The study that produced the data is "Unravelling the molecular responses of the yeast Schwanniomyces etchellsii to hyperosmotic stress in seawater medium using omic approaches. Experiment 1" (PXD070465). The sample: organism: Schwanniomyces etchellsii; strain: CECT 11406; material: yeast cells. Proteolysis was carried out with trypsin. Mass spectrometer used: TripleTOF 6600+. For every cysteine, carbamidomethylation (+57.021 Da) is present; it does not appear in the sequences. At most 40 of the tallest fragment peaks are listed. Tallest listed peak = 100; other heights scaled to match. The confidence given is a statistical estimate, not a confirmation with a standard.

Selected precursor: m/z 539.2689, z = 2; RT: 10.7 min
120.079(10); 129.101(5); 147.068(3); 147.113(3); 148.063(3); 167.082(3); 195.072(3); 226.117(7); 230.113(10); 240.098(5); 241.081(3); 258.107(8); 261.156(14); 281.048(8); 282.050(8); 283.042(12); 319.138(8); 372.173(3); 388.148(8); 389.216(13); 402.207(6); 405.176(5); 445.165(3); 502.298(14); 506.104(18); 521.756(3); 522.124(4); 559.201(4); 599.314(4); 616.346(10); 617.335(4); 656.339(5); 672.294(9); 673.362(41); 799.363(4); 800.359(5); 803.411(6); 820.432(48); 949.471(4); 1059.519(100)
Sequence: QEFGNLQNK
Confidence: 99%
Modifications: none; Monoisotopic mass: 1076.5251 Da; Precursor error: -1.7 ppm; Intensity explained: 58%; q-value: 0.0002; Measured neutral mass: 1076.523 Da; Order not shown by the fragments: none
Peak identities:
820.432 → y7
673.362 → y6
261.156 → y2
502.298 → y4
389.216 → y3
230.113 → a2
616.346 → y5
120.079 → immonium F
672.294 → b6-NH3
258.107 → b2
319.138 → internal-FGN
388.148 → b3-NH3
803.411 → y7-NH3
402.207 → y7-NH3++
405.176 → b3
129.101 → y1-H2O
240.098 → b2-H2O
800.359 → b7-NH3
656.339 → y6-NH3
599.314 → y5-NH3
799.363 → b7-H2O
949.471 → y8
147.113 → y1
241.081 → b2-NH3
445.165 → b4-NH3